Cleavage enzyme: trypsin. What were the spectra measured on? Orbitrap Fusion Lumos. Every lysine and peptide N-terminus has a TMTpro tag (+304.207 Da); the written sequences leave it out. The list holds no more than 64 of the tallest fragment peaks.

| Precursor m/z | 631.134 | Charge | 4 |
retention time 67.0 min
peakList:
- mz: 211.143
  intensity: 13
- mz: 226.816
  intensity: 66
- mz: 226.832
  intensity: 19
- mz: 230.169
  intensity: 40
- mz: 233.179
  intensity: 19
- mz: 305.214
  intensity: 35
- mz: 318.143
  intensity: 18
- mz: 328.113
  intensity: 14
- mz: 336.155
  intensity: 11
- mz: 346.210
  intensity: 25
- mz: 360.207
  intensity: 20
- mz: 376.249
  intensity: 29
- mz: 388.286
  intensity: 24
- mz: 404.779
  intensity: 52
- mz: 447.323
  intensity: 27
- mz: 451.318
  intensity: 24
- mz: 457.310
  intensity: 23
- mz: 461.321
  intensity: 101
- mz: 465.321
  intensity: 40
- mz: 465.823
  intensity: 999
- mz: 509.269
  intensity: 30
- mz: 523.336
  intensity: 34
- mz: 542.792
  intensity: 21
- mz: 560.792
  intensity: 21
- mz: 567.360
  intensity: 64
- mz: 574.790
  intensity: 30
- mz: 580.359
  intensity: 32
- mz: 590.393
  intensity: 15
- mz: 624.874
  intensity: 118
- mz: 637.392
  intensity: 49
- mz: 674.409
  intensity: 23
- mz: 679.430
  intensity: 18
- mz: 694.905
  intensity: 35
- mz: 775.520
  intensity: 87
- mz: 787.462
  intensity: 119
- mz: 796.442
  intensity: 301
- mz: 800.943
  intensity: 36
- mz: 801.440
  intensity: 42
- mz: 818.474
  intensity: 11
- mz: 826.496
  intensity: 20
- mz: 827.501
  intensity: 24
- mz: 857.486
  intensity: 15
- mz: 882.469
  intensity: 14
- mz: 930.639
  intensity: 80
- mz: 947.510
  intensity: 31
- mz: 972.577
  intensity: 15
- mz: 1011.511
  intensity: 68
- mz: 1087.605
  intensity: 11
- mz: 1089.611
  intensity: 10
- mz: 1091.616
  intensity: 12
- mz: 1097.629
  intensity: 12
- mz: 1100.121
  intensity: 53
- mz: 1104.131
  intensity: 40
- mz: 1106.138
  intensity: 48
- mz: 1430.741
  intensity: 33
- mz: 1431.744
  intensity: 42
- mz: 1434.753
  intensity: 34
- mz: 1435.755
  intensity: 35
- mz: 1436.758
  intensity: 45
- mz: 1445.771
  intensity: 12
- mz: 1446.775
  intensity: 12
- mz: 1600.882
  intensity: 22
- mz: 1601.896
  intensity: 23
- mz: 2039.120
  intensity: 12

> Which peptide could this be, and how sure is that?
AKLPDDVEDPLIKR
Estimated confidence: 0.99

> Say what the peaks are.
465.82: y5++ | 796.44: b9++ | 624.87: b6++ | 461.32: b3++ | 930.64: y5+ | 567.36: b5++ | 404.78: b2++ | 637.39: y8++ | 801.44: y11++ isotope | 800.94: y11++ | 694.91: y9++ | 305.21: intact tag | 523.34: y6++ | 376.25: b1+ | 1601.90: y11+ isotope | 457.31: y5-NH3++ | 674.41: b7++ | 1600.88: y11+ | 590.39: y2-NH3+ | 857.49: y12++ | 328.11: int PDD | 211.14: int LP

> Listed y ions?
y5, y6, y8, y9, y11 and y12.

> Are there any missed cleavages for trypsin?
Missed cleavages: 2; C-terminal to K2 and K13.